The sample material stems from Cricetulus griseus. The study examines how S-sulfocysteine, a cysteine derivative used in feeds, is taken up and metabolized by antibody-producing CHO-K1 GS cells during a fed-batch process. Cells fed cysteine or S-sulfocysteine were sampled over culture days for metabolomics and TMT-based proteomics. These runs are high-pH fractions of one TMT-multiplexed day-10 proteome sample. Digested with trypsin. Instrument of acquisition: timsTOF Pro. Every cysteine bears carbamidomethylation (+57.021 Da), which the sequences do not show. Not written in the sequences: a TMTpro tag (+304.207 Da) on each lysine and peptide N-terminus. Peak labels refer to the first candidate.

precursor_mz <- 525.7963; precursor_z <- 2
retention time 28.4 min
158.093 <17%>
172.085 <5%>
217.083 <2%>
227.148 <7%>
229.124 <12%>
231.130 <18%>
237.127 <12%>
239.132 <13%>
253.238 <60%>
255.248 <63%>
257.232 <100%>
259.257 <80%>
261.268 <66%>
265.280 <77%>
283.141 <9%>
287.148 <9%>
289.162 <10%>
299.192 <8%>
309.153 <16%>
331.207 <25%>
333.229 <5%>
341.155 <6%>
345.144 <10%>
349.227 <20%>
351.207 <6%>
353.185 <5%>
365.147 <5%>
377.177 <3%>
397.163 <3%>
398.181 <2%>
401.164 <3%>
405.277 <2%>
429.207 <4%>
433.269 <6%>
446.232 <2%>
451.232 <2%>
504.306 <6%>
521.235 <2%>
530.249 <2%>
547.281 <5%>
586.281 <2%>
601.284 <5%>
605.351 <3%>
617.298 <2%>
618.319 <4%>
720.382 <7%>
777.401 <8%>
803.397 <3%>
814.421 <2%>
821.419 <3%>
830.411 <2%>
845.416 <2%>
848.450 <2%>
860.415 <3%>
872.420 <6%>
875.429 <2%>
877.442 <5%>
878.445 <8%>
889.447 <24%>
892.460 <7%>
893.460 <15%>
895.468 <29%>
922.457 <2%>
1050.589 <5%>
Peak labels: 331.207 y3 +GVR, 446.232 y4 +D, 547.281 y5 +T, 618.319 y6 +A, 433.269 b1 +Q, 504.306 b2 +A, 605.351 b3 +T, 720.382 b4 +D, 777.401 b5 +G, 158.093 y1-NH3, 429.207 y4-NH3, 530.249 y5-NH3, 601.284 y6-NH3, 405.277 a1
Candidate sequences:
1. QATDGVR	90%
From protein: Osteoclast-stimulating factor 1 (Ostf1, G3ICW1); Protein positions: 193-199; Species: Cricetulus griseus; Residues the ladder does not order: V6-R7